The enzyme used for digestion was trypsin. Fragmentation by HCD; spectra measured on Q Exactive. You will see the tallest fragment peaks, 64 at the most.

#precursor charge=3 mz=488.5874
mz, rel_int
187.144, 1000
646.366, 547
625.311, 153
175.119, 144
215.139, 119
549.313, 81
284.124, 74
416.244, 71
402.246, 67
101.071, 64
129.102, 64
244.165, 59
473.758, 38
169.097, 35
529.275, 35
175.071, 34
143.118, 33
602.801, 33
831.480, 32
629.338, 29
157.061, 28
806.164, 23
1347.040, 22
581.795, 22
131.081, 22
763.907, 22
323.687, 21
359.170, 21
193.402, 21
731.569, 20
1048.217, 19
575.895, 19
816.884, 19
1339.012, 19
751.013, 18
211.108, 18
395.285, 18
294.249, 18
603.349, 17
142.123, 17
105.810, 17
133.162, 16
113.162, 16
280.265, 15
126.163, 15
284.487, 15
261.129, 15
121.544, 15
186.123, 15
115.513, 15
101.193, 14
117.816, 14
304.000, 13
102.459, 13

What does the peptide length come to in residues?
It has 12 residues.

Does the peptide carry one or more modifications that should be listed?
Yes. To report: carbamidomethylation on K7.

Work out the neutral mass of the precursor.
1462.740 Da, from (m/z − 1.00728) × 3.

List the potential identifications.
TISSEDK(+57.02)PFNLR (probable)

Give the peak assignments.
internal SS-H2O = 157.06; internal SS = 175.07; y1 = 175.12; a2 = 187.14; b2 = 215.14; y5++ = 323.69; internal PFN = 359.17; y3 = 402.25; y6++ = 416.24; y7++ = 473.76; y8-H2O++ = 529.28; y4 = 549.31; y9++ = 581.80; y10++ = 625.31; y5-NH3 = 629.34; y5 = 646.37; y6 = 831.48